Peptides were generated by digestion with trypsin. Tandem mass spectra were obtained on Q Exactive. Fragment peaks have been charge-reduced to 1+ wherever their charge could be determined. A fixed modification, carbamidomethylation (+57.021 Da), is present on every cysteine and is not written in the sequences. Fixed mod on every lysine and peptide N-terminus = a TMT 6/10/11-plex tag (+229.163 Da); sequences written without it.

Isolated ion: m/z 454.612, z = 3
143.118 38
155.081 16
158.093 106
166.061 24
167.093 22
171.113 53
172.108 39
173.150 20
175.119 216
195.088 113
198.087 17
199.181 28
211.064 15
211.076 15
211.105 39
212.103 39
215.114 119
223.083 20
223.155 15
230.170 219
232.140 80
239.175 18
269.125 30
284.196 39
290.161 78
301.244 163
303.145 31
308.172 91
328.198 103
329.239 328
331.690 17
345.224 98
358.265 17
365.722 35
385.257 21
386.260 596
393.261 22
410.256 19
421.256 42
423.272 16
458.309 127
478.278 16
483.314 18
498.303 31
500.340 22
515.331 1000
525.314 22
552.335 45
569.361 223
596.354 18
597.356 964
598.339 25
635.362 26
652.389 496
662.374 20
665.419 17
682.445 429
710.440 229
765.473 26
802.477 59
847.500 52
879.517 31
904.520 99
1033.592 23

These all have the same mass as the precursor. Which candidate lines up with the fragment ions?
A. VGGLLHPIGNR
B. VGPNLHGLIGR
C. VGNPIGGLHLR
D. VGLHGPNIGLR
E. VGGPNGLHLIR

VGPNLHGLIGR (B). Per candidate, the matched b and y ions number 4 for A, 16 for B, 8 for C, 7 for D and 4 for E.

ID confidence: very strong
Annotated peaks: internal GL-CO (143.12) | internal GP (155.08) | y1-NH3 (158.09) | internal HG-CO (167.09) | internal GL (171.11) | y1 (175.12) | internal HG (195.09) | internal PN (212.10) | y2-NH3 (215.11) | tag ion (230.17) | y2 (232.14) | internal GPN (269.13) | internal GLI (284.20) | a1 (301.24) | internal LHG (308.17) | y3-NH3 (328.20) | b1 (329.24) | y3 (345.22) | a2 (358.27) | b2 (386.26) | internal LHGL (421.26) | y4 (458.31) | b3 (483.31) | y5-NH3 (498.30) | y5 (515.33) | a4 (569.36) | b4 (597.36) | y6-NH3 (635.36) | y6 (652.39) | a5 (682.45) | b5 (710.44) | y7 (765.47) | b6 (847.50) | y8 (879.52) | b7 (904.52) | y10 (1033.59)